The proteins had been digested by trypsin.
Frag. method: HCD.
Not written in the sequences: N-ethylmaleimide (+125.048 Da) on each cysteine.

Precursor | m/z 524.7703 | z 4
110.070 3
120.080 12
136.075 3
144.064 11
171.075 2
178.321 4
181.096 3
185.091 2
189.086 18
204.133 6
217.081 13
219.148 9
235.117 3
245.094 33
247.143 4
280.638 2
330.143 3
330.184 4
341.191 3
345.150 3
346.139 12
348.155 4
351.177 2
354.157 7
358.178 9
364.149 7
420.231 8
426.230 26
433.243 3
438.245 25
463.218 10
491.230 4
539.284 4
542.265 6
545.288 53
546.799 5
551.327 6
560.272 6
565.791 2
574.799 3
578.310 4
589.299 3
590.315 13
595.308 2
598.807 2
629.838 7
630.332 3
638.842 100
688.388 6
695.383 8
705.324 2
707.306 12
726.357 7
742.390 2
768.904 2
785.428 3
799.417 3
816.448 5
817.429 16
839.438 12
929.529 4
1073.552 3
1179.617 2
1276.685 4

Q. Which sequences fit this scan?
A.
#1 DTFVPM[Oxidation]IPSYIQHIPHGK [99%]

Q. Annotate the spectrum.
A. 110.070 (imm H), 120.080 (imm F), 136.075 (imm Y), 185.091 (int. PS), 189.086 (a2), 204.133 (y2), 217.081 (b2), 219.148 (int. FV-CO), 235.117 (int. PH), 245.094 (int. PM[Oxidation]), 247.143 (int. FV), 330.143 (int. PSY-H2O), 341.191 (y3), 346.139 (b3-H2O), 348.155 (int. PSY), 358.178 (int. PM[Oxidation]I), 364.149 (b3), 420.231 (y4-H2O), 426.230 (y11^3), 438.245 (y4), 463.218 (b4), 491.230 (int. FVPM[Oxidation]), 542.265 (int. PM[Oxidation]IPS), 545.288 (y14^3), 546.799 (y9^2), 551.327 (y5), 560.272 (b5), 578.310 (y15^3), 589.299 (int. PSYIQ), 590.315 (y10^2), 629.838 (y11-H2O^2), 630.332 (y11-NH3^2), 638.842 (y11^2), 688.388 (y6), 695.383 (y12^2), 705.324 (int. PM[Oxidation]IPSY), 707.306 (b6), 726.357 (int. PSYIQH), 768.904 (y13^2), 785.428 (y14-CH4SO^2), 799.417 (y7-NH3), 816.448 (y7), 817.429 (y14^2), 929.529 (y8), 1179.617 (y10), 1276.685 (y11)

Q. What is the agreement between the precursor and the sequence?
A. With a calculated m/z of 524.7713, the error comes to -1.9 ppm.

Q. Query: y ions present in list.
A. y2, y3, y4, y5, y6, y7, y8, y9, y10, y11, y12, y13, y14 and y15.

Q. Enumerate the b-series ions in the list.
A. b2, b3, b4, b5 and b6.

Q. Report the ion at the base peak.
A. m/z 638.842 is due to y11^2, that is, the last 11 residues (PSYIQHIPHGK), charge 2+.